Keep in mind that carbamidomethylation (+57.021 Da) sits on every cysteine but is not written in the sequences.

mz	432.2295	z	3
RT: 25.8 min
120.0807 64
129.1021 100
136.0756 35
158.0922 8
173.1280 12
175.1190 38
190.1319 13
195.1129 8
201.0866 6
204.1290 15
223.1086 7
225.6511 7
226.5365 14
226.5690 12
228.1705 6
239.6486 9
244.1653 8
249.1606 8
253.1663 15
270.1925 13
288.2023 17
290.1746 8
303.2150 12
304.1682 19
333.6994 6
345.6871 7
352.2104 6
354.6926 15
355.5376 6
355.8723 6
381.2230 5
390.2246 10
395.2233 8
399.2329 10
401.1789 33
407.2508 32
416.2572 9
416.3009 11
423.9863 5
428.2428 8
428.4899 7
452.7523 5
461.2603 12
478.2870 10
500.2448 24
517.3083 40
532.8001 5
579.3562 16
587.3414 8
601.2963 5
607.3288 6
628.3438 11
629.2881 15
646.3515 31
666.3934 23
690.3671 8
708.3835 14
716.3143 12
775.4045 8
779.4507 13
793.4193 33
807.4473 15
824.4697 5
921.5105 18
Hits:
#1 REDVESYIKR (prob. 0.99)
PTMs: none; Calculated monoisotopic mass: 1293.6677 Da; Precursor error: -0.8 ppm; Backbone bonds with an ion: 7 of 9; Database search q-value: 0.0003; Taxon: Fervidobacterium pennivorans
Explained peaks: {"175.1190": "y1", "303.2150": "y2", "416.3009": "y3", "579.3562": "y4", "666.3934": "y5", "333.6994": "y5^2", "401.1789": "b3", "500.2448": "b4", "629.2881": "b5", "716.3143": "b6", "158.0922": "y1-NH3", "601.2963": "a5", "136.0756": "Y immonium"}

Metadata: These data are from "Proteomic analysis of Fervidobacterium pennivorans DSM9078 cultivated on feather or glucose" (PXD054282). The sample under study is from Fervidobacterium pennivorans DSM 9078. Conditions of this sample: strain: DSM 9078; genome: CP003260. Cleavage enzyme: trypsin. Run on Orbitrap Exploris 480.